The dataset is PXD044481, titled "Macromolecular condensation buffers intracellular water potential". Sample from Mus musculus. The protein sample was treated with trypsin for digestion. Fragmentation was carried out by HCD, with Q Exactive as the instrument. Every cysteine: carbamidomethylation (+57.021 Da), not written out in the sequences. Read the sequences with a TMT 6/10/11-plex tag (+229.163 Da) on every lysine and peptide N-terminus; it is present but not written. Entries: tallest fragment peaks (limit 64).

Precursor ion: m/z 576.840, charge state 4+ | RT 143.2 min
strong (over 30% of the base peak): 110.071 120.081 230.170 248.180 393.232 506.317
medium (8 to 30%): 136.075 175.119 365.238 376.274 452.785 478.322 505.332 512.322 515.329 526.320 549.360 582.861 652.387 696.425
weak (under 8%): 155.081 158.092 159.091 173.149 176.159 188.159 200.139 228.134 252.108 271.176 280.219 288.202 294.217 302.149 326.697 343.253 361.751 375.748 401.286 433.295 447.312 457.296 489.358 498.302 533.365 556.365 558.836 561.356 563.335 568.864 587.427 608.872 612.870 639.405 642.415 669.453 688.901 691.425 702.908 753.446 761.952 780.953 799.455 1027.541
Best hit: KYPGFLLNNFHNLLR
How sure: very high
Mods: only the fixed ones | Molecular formula: C104[13C]8H172N26[15N]2O24 | Calculated mass: 2303.3308 Da | Share of listed intensity explained: 43% | Cleavages seen: 13 of 14 | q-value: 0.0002 | Protein match: Short transient receptor potential channel 4-associated protein (Trpc4ap, Q9JLV2) | Taxon: Mus musculus | Order taken from the database: P3-G4
Matched peaks: 175.12: y1, 288.20: y2, 401.29: y3, 515.33: y4, 652.39: y5, 326.70: y5^2+, 799.46: y6, 1027.54: y8, 587.43: b1, 294.22: b1^2+, 375.75: b2^2+, 452.79: b4^2+, 526.32: b5^2+, 582.86: b6^2+, 639.41: b7^2+, 696.43: b8^2+, 753.45: b9^2+, 158.09: y1-17, 271.18: y2-17, 498.30: y4-17, 302.15: int PGF, 110.07: immonium H, 120.08: immonium F, 136.08: immonium Y, 230.17: cleaved tag